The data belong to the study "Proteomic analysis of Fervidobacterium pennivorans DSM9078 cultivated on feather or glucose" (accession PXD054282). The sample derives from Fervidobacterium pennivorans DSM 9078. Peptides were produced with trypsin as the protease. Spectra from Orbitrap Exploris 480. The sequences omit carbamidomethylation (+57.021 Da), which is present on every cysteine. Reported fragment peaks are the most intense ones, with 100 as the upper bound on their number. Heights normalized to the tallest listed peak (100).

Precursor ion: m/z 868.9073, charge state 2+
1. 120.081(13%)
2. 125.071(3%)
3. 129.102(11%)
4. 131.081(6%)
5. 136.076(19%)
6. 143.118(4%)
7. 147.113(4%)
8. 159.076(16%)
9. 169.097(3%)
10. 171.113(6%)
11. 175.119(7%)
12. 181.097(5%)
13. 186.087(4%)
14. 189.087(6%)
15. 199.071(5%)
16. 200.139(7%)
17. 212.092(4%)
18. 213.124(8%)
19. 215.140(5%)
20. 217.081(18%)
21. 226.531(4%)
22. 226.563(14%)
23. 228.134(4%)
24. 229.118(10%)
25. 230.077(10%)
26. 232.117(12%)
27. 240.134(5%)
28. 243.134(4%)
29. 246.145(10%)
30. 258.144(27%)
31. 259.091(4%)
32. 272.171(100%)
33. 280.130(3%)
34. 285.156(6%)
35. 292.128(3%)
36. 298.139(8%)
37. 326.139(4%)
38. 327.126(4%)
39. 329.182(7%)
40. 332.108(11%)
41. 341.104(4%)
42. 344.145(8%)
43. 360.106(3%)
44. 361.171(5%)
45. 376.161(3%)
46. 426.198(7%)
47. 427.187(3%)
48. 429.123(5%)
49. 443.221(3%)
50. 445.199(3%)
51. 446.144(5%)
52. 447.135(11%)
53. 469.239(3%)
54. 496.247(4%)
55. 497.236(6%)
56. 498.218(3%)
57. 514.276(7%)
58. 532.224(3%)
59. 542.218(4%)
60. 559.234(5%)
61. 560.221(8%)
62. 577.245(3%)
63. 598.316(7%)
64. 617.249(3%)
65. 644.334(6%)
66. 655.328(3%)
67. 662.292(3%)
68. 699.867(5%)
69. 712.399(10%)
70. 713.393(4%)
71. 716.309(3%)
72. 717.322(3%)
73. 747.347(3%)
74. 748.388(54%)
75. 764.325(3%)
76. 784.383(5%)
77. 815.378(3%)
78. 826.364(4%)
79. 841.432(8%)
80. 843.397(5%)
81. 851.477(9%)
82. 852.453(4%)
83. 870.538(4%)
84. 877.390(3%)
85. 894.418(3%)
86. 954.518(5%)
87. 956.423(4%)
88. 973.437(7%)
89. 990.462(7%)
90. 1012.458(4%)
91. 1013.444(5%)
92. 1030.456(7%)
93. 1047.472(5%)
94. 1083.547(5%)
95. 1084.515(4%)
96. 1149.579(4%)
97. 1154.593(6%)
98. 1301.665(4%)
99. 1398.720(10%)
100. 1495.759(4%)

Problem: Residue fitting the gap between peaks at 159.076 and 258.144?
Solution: The distance between the peaks is 99.068, which fits the residue mass of valine (V), 99.068.

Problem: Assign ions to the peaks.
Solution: [(120.081, "imm(F)"), (131.081, "a2"), (159.076, "b2"), (228.134, "y2-H2O"), (229.118, "y2-NH3"), (240.134, "b3-H2O"), (246.145, "y2"), (258.144, "b3"), (285.156, "int(VAN)"), (329.182, "b4"), (332.108, "int(SED)"), (344.145, "y3-NH3"), (361.171, "y3"), (376.161, "int(NNF)"), (426.198, "b5-NH3"), (443.221, "b5"), (496.247, "b6-H2O"), (497.236, "b6-NH3"), (559.234, "y5-H2O"), (560.221, "y5-NH3"), (577.245, "y5"), (747.347, "y7"), (826.364, "b9-NH3"), (843.397, "b9"), (877.390, "y8-NH3"), (894.418, "y8"), (973.437, "b10-NH3"), (990.462, "b10"), (1030.456, "b11-NH3"), (1047.472, "b11")]

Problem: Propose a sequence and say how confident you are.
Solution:
  SAVANATNNFGLSEDNL	very high